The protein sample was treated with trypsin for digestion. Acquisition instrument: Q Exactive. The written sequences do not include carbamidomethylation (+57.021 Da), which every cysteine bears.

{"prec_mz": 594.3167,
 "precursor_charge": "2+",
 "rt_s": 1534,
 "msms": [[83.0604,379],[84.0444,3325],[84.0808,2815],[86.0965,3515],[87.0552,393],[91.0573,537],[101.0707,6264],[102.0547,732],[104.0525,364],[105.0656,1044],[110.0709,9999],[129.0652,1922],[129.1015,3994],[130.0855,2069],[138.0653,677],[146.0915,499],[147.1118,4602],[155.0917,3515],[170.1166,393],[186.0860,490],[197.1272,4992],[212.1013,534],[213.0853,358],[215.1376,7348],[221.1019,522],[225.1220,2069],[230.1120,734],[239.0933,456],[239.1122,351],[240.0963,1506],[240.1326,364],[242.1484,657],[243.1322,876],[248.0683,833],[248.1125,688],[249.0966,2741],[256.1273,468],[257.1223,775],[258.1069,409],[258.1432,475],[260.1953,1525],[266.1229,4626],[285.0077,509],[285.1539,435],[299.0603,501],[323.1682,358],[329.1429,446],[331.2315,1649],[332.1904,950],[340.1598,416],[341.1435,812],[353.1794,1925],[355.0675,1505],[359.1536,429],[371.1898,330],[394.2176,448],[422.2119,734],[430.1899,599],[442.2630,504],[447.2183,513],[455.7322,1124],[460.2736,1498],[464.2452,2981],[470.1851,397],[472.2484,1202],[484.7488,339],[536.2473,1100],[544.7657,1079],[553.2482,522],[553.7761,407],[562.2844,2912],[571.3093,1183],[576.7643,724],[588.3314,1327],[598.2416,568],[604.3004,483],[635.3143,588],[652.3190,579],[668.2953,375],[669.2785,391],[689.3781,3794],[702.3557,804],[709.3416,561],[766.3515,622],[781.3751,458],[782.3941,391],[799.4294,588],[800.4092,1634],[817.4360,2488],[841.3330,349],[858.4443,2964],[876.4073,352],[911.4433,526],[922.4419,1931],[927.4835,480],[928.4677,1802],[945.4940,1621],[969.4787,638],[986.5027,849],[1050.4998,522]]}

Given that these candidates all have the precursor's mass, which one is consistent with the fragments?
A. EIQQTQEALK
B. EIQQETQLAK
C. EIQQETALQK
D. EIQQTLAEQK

A, EIQQTQEALK. Matched b and y fragment ions: 10 for A, 7 for B, 6 for C and 7 for D.

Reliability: secure
Interpreted peaks:
- 84.0444: imm. E-H2O
- 84.0808: imm. K-NH3
- 86.0965: imm. L/I
- 101.0707: imm. Q
- 102.0547: a1
- 129.1015: y1-H2O
- 130.0855: y1-NH3
- 147.1118: y1
- 215.1376: a2
- 225.1220: b2-H2O
- 243.1322: b2
- 260.1953: y2
- 329.1429: QEA internal
- 331.2315: y3
- 341.1435: TQE-H2O internal
- 353.1794: b3-H2O
- 359.1536: TQE internal
- 371.1898: b3
- 430.1899: TQEA internal
- 442.2630: y4-H2O
- 460.2736: y4
- 464.2452: y8-H2O++
- 571.3093: y5-NH3
- 588.3314: y5
- 689.3781: y6
- 799.4294: y7-H2O
- 800.4092: y7-NH3
- 817.4360: y7
- 927.4835: y8-H2O
- 928.4677: y8-NH3
- 945.4940: y8